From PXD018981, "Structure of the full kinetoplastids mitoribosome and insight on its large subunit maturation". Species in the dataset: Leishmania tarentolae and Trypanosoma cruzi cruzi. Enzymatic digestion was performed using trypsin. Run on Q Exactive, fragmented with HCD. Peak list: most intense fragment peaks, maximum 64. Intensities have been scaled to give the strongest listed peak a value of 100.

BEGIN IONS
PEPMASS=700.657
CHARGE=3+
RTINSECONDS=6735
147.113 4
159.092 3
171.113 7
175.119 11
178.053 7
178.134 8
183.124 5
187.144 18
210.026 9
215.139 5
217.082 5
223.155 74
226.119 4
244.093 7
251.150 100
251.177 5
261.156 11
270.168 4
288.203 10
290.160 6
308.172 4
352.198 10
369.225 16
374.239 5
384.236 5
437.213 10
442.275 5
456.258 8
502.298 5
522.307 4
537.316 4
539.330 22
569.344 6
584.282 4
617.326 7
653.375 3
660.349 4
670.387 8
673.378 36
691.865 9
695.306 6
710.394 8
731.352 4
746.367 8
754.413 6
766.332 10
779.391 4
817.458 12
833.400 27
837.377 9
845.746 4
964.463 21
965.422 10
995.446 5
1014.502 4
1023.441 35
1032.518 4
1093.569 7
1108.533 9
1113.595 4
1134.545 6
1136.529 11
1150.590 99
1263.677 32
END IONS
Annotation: 1023.441 -> b9+, 833.400 -> y7+, 1136.529 -> b10+, 261.156 -> y2+, 766.332 -> b6+, 837.377 -> b7+, 1108.533 -> a10+, 746.367 -> y6+, 617.326 -> y5+, 695.306 -> b5+, 1134.545 -> y10+, 374.239 -> y3+, 502.298 -> y4+, 995.446 -> a9+, 147.113 -> y1+
Sequence: MREFMAAEGIMSEDQLNK (prob. 0.99)
Mods: none | Share of listed intensity explained: 19% | Bond coverage: 13 of 17 | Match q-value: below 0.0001 | From protein: pyruvate dehydrogenase (acetyl-transferring) (LtaPh_1813400, A0A640KF87) | Taxon: Leishmania tarentolae | Measured neutral mass: 2098.949 Da | Stretches of unproven order: M1-M5